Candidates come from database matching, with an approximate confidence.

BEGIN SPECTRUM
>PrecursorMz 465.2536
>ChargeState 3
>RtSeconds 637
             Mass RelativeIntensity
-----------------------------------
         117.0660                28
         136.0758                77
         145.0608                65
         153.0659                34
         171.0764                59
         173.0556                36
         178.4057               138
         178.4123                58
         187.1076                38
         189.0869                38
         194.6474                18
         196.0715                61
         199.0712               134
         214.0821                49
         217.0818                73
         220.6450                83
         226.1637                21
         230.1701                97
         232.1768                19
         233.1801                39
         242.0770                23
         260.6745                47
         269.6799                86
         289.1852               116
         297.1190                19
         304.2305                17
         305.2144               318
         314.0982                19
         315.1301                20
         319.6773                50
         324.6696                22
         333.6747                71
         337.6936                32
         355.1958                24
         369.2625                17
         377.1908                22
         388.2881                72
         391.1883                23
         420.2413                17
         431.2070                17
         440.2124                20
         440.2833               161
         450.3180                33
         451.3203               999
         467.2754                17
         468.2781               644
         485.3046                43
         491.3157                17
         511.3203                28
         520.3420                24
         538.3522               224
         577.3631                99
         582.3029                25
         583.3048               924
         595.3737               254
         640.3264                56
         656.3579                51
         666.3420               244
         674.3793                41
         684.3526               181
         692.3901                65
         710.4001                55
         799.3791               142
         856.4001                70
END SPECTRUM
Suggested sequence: [TMTpro]-YDTDGSK[TMTpro]
Confidence: confident, 99%
PTMs: a TMTpro tag on the N-terminus and a TMTpro tag on K7
Chemical formula: C48[13C]14H98N10[15N]4O21
Precursor mass error: +0.5 ppm
Explained intensity: 78%
Protein's organism: Homo sapiens
Precursor neutral mass: 1392.739 Da
Identified fragments:
m/z 117.07: internal GS-CO
m/z 136.08: imm(Y)
m/z 145.06: internal GS
m/z 173.06: internal DG
m/z 189.09: internal DT-CO
m/z 199.07: internal DT-H2O
m/z 217.08: internal DT
m/z 226.16: y1++
m/z 260.67: y2-H2O++
m/z 269.68: y2++
m/z 289.19: y3-H2O++
m/z 305.21: whole tag
m/z 440.28: a1
m/z 451.32: y1
m/z 468.28: b1
m/z 520.34: y2-H2O
m/z 538.35: y2
m/z 577.36: y3-H2O
m/z 583.30: b2
m/z 595.37: y3
m/z 656.36: a3
m/z 666.34: b3-H2O
m/z 684.35: b3
m/z 692.39: y4-H2O
m/z 710.40: y4
m/z 799.38: b4
m/z 856.40: b5

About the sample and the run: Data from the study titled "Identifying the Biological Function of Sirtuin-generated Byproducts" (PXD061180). The biological source of the sample is Homo sapiens. Sample details: strain: HCT116; material: cell lysate; extract: soluble fraction after 48-58 °C heat gradient; multiplexed treatments: water control, O-acetyl-ADP-ribose, ADP-ribose, nicotinamide, NAD, AMP (1 mM each). Enzymatic digestion was performed using trypsin. MS instrument: Orbitrap Fusion Lumos | fragmentation: HCD.